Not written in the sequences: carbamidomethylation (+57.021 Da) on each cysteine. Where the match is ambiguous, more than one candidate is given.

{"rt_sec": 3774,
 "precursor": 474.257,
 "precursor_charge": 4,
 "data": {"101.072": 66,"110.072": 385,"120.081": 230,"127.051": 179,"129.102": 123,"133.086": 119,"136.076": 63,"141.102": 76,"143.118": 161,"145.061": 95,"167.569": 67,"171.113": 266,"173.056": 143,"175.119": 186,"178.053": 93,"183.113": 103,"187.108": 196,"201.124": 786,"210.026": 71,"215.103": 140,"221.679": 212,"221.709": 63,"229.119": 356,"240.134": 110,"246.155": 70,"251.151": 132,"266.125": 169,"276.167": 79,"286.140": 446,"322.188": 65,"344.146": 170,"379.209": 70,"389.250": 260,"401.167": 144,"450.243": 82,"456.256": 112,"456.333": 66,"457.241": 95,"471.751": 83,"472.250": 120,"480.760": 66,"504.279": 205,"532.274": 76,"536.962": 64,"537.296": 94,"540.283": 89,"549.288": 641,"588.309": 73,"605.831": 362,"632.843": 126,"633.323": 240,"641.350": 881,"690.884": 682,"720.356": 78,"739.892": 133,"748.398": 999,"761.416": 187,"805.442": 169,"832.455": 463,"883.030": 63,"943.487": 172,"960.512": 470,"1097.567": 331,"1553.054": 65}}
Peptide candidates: {"LGDLDVALHQAKEDLTR": "confident, 99%"}
Modified residues: none
Calculated monoisotopic mass: 1892.9956 Da
Intensity explained: 83%
Protein match: Keratin, type II cytoskeletal 79 (KRT79, Q5XKE5)
Residues whose order the peaks leave open: L1-G2
Interpreted peaks: 101.07 (imm Q); 110.07 (imm H); 143.12 (a2); 145.06 (int. GD-CO); 171.11 (b2); 173.06 (int. GD); 175.12 (y1); 187.11 (int. DV-CO); 201.12 (int. DL-CO); 215.10 (int. DV); 229.12 (int. DL); 251.15 (int. LH); 266.13 (int. HQ); 276.17 (y2); 286.14 (b3); 322.19 (int. ALH); 344.15 (int. DLD); 379.21 (int. LHQ); 389.25 (y3); 401.17 (int. GDLD); 450.24 (int. ALHQ); 457.24 (int. QAKE); 471.75 (y8-H2O++); 472.25 (y8-NH3++); 480.76 (y8++); 504.28 (y4); 536.96 (y14+++); 537.30 (y14+++ M+1); 540.28 (b15+++); 549.29 (y9++); 605.83 (y10++); 632.84 (y11-NH3++); 633.32 (y5); 641.35 (y11++); 690.88 (y12++); 739.89 (y13-NH3++); 748.40 (y13++); 761.42 (y6); 832.46 (y7); 943.49 (y8-NH3); 960.51 (y8); 1097.57 (y9)

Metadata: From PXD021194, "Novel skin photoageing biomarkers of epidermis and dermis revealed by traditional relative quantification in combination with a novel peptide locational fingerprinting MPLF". The sample was taken from Homo sapiens. Sample details: material: skin epidermis. The proteins had been digested by trypsin. Setup: Q Exactive, HCD.